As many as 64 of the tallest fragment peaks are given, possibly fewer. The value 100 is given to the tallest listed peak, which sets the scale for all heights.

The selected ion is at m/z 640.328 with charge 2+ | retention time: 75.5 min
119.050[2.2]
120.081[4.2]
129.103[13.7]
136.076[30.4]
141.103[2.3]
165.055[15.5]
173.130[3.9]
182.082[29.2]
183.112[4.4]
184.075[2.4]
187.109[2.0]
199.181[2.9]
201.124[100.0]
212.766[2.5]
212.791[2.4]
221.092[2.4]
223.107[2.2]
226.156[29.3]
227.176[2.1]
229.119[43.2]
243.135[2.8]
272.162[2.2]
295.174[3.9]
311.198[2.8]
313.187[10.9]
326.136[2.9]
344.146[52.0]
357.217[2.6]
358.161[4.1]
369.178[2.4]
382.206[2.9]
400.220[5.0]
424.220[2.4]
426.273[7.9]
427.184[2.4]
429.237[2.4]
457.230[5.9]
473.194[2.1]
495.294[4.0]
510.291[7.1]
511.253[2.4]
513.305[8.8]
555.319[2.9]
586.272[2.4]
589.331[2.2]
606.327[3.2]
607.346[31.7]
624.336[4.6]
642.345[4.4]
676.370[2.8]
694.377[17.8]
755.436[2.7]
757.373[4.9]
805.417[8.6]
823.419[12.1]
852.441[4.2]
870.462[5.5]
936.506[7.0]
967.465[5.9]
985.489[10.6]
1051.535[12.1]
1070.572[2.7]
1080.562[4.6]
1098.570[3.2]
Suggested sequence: DLDLESPKSLY - 99%
Formula: C57H90N12O21
Intensity explained: 78%
From protein: Nuclear factor of activated T-cells 5 (NFAT5, O94916)
Protein positions: 12-22
Protein's organism: Homo sapiens
Stretches of unproven order: D1-L2, K8-S9
Peak labels: 182.082: y1 +Y; 510.291: y4 +KSL; 607.346: y5 +P; 694.377: y6 +S; 823.419: y7 +E; 936.506: y8 +L; 1051.535: y9 +D; 229.119: b2 +DL; 344.146: b3 +D; 457.230: b4 +L; 586.272: b5 +E; 985.489: b9; 1098.570: b10 +L; 589.331: y5-H2O; 295.174: y5-H2O^2; 676.370: y6-H2O; 805.417: y7-H2O; 326.136: b3-H2O; 967.465: b9-H2O; 1080.562: b10-H2O; 201.124: a2; 429.237: a4; 1070.572: a10; 226.156: int PK; 243.135: int LE; 313.187: int SPK; 358.161: int DLE; 400.220: int SPKS; 426.273: int PKSL; 136.076: imm(Y)

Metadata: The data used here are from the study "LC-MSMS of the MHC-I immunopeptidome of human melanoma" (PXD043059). Sample species: Homo sapiens. Prep note: protease digestion skipped. Acquired on orbitrap.